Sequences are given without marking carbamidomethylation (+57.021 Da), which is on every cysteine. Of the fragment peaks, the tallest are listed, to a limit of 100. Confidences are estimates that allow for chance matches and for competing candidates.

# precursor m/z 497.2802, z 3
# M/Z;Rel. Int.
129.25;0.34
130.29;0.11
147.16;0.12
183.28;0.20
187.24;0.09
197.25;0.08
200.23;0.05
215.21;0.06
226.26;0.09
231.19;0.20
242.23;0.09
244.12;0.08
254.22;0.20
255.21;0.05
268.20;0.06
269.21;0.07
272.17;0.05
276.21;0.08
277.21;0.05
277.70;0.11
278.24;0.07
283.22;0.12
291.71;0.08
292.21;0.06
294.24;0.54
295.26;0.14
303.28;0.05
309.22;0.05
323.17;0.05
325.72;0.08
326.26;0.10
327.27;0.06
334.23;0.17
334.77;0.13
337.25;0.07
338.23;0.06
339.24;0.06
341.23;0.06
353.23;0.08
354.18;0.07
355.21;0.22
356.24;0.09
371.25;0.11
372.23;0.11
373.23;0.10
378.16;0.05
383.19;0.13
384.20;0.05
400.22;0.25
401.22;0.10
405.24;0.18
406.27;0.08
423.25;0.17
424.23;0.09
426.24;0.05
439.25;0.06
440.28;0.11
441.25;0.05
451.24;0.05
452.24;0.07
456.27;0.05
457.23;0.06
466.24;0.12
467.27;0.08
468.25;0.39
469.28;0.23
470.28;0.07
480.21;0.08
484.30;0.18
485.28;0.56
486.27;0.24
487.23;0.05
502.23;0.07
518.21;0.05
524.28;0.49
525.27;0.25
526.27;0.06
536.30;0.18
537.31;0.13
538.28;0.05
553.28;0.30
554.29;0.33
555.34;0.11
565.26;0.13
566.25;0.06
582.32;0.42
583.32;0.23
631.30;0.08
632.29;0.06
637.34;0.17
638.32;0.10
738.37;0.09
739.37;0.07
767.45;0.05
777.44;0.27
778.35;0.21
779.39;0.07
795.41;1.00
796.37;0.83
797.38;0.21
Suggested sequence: IKENPIGTITEFK
Chance of being right: 0.99
Explained intensity: 37% | Backbone bonds with an ion: 11 of 12 | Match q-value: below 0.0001 | Order not shown by the fragments: I1-K2
What each peak is: 147.16: y1, 242.23: b2, 276.21: y2-H2O, 291.71: b5^2+, 294.24: y2, 353.23: b3-H2O, 371.25: b3, 405.24: y3-H2O, 423.25: y3, 468.25: b4-NH3, 485.28: b4, 486.27: b4 isotope, 524.28: y4, 554.29: a5, 565.26: b5-NH3, 566.25: b5-NH3 isotope, 582.32: b5, 637.34: y5, 738.37: y6, 795.41: y7

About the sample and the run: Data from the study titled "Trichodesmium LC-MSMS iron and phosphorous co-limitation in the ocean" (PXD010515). Sample species: Trichodesmium erythraeum IMS101. Experimental condition: strain: IMS101. Proteins were subjected to digestion with trypsin. MS instrument: Orbitrap Fusion. Fragment m/z values are accurate only to about 0.5.